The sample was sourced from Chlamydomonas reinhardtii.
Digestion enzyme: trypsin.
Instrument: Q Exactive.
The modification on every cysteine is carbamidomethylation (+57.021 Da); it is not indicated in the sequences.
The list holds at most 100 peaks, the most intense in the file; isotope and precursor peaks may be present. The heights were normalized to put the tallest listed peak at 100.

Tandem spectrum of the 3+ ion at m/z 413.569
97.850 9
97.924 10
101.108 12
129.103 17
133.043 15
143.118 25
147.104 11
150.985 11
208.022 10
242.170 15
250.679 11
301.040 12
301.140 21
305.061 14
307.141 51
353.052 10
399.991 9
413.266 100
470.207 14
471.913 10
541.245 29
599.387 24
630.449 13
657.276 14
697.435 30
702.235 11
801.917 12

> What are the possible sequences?
KKTAVAVAYCK
Probability: 0.99
Next best: none in contention

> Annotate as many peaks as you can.
101.11: a1; 129.10: b2 2+; 133.04: immonium C(cam); 307.14: y2; 470.21: y3; 541.25: y4; 599.39: b6

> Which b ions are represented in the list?
b2 and b6.

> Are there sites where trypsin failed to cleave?
Missed cleavage count: 2; located after K1 and K2.